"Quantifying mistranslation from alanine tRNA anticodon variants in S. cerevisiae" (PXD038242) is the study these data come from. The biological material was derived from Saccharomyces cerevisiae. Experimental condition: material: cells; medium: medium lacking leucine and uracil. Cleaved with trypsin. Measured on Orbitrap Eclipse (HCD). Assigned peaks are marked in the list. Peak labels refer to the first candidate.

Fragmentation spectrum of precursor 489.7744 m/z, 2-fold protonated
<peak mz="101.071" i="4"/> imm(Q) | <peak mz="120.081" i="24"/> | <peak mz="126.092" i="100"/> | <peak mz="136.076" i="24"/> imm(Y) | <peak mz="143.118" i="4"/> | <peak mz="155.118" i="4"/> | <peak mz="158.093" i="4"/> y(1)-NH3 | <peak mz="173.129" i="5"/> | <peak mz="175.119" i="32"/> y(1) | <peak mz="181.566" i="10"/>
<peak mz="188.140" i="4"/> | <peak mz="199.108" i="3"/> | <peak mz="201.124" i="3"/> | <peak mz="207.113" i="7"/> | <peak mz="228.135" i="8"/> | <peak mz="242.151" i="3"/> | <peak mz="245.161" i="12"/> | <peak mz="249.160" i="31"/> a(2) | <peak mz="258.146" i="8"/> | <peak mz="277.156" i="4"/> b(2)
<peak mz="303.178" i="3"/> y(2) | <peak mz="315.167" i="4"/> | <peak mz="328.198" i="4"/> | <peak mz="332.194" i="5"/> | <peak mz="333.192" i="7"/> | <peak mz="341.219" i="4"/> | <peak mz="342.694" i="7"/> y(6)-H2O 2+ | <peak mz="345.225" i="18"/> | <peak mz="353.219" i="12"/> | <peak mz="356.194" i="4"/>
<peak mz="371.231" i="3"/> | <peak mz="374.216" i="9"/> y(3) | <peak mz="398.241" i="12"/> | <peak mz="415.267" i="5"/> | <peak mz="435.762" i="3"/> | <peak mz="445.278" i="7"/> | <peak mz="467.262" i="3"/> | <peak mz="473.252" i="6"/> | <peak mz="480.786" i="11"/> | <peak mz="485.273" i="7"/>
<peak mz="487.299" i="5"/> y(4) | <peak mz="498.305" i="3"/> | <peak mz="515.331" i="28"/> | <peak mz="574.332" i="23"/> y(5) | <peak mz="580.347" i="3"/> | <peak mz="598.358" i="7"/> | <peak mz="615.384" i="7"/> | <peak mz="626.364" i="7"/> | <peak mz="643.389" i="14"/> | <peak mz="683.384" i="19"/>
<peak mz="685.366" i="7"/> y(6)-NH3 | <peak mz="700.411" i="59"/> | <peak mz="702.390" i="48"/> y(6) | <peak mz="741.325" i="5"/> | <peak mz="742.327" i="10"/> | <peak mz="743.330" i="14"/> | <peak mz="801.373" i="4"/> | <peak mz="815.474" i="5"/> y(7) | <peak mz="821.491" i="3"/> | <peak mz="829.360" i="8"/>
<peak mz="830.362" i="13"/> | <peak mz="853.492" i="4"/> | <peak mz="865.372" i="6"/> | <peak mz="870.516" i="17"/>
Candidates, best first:
  YIQSLAQR | 0.99
Molecular formula: C43H71N13O13
Precursor mass error: +4.9 ppm
Cleavages seen: 7 of 7
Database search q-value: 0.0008
From protein: Ribosome quality control complex subunit 1 (RQC1, Q05468)
Species: Saccharomyces cerevisiae
Residues the ladder does not order: none